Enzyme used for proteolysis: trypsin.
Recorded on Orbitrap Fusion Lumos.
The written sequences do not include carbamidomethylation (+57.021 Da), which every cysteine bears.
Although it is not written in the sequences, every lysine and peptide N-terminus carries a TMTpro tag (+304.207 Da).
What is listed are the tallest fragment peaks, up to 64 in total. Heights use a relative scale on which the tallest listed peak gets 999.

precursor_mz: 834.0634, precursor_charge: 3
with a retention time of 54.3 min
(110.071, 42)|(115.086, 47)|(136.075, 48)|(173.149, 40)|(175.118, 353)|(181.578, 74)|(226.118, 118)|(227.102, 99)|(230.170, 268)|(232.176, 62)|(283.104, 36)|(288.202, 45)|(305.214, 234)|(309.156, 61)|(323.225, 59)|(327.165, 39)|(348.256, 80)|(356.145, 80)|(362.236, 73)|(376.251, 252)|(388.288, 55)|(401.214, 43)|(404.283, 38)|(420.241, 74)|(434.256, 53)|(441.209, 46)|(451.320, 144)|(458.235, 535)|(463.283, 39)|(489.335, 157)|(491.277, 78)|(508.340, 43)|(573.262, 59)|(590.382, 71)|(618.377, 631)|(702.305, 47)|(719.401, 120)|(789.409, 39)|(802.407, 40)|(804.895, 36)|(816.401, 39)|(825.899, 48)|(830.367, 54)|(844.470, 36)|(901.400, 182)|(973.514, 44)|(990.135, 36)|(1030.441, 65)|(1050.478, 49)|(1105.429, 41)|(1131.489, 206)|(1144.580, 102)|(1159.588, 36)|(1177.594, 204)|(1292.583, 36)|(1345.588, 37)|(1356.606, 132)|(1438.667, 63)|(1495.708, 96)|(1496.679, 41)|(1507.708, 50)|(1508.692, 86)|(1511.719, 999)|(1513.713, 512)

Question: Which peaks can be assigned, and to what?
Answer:
y1 +R 175.12
y3 +PE 401.21
y4 +G 458.24
y5 +N[Deamidated] 573.26
y6 +E 702.31
y7 +Q 830.37
y8 +A 901.40
y9 +E 1030.44
y10 +T 1131.49
y12 +PQ 1356.61
b1 +A 376.25
b2 +L 489.34
b3 +E 618.38
b5 +PE 844.47
b6 +E 973.51
b8 +GN 1144.58
y4-NH3 441.21
a1 348.26
a3 590.38
internal PQ 226.12
internal EP 227.10
internal PQT-H2O 309.16
internal PQT 327.17
internal EPE 356.15
whole tag 305.21

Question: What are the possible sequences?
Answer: ALEPEEGNPQTEAQEN[Deamidated]GPER (99%)